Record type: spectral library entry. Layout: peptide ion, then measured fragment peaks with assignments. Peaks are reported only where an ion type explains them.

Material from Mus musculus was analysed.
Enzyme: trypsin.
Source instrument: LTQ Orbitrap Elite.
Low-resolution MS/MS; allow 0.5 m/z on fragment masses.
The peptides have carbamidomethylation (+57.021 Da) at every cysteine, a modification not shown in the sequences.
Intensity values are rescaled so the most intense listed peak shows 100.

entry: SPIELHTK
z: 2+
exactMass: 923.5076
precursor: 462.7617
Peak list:
147.24; 9 = y1
156.99; 54 = a2
185.04; 35 = b2
230.17; 8 = y2-H2O
248.16; 25 = y2
280.19; 9 = b3-H2O
298.16; 20 = b3
367.25; 6 = y3-H2O
370.78; 20 = y6^2
385.21; 21 = y3
386.40; 4 = y3 13C
409.31; 4 = b4-H2O
419.31; 48 = y7^2
427.26; 23 = b4
428.40; 3 = b4 13C
453.92; 100 = p-H2O^2
480.34; 8 = y4-H2O
498.37; 36 = y4
499.47; 6 = y4 13C
540.49; 8 = b5
541.63; 3 = b5 13C
609.39; 11 = y5-H2O
627.41; 71 = y5
628.38; 21 = y5 13C
659.39; 21 = b6-H2O
660.58; 9 = b6-H2O 13C
677.41; 19 = b6
678.56; 6 = b6 13C
722.53; 6 = y6-H2O
723.59; 4 = y6-H2O 13C
740.52; 51 = y6
741.65; 15 = y6 13C
778.45; 9 = b7
779.59; 3 = b7 13C
Assignment confidence: 99%